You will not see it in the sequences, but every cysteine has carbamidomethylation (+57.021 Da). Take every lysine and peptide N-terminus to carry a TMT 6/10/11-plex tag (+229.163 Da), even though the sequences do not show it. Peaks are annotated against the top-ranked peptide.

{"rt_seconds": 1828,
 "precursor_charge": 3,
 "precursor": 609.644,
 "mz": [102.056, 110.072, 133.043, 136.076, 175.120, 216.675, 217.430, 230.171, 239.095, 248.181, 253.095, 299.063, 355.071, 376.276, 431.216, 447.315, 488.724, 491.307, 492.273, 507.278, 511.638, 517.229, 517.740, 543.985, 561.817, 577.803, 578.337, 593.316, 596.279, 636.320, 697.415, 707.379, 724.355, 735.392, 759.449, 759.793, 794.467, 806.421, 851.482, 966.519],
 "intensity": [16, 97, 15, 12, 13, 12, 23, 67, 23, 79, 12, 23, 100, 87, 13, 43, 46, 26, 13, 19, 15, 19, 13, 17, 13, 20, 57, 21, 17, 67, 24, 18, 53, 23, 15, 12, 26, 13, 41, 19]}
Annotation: 376.276 = y(1) +K, 447.315 = y(2) +A, 697.415 = y(4) +SY, 794.467 = y(5) +P, 851.482 = y(6) +G, 966.519 = y(7) +D, 492.273 = b(2) +FD, 593.316 = b(3) +T, 724.355 = b(4) +M, 431.216 = b(5)^2 +H, 488.724 = b(6)^2 +D, 517.229 = b(7)^2 +G, 253.095 = int(HD), 110.072 = immonium H, 136.076 = immonium Y, 230.171 = whole tag
Rank 1: FDTMHDGPSYAK
Match probability: 0.99
Close rivals: none
Mods: only the fixed ones; Formula: C76[13C]8H125N17[15N]2O24S; Intensity explained: 48%; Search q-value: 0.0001; Organism: Rattus norvegicus

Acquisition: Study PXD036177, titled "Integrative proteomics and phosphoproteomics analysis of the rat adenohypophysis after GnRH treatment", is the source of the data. Sample: Rattus norvegicus. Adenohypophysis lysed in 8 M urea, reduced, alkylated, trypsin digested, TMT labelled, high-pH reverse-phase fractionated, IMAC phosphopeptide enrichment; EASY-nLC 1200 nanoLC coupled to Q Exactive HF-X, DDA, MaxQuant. Recorded for this sample: material: adenohypophysis; multiplexed conditions: negative control and GnRH (gonadorelin) treated. Protease: trypsin. The technique used to fragment the peptides was HCD.